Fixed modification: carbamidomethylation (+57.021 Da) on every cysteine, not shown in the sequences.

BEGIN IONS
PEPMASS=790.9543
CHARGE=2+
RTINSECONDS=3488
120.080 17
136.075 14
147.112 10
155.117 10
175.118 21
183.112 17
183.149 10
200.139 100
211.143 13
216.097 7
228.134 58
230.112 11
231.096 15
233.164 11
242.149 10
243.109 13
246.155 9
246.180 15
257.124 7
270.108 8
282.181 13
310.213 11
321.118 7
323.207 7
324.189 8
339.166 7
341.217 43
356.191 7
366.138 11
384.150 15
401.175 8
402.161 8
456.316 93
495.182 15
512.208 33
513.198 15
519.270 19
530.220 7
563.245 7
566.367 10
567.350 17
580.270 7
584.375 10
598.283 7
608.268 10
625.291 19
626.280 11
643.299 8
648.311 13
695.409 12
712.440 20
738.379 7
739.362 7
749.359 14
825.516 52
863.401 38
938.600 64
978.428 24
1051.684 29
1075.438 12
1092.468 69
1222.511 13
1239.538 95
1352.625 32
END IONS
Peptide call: EGTNQLLLQQPLVK
Confidence: 0.99
Mods: none; Mass error: +0.4 ppm; Explained intensity: 37%; Backbone bonds with an ion: 9 of 13; Protein: Alpha-2-macroglobulin-like protein 1 (A2ML1, A8K2U0); Residues: 1379-1392; Precursor neutral mass: 1579.894 Da
Marked peaks:
- y1, 147.112
- y2, 246.180
- b3-H2O, 270.108
- int. PLV, 310.213
- int. NQL, 356.191
- b4-H2O, 384.150
- int. GTNQ, 401.175
- b4, 402.161
- y4, 456.316
- b5-H2O, 512.208
- b5-NH3, 513.198
- b5, 530.220
- y5-NH3, 567.350
- y5, 584.375
- b6-H2O, 625.291
- b6-NH3, 626.280
- b6, 643.299
- y6-NH3, 695.409
- y6, 712.440
- b7-H2O, 738.379
- b7-NH3, 739.362
- y7, 825.516
- y8, 938.600
- y9, 1051.684

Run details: Organism(s): Homo sapiens. The sample: material: saliva. Enzyme: trypsin. Note that the data were acquired on Q Exactive with HCD fragmentation.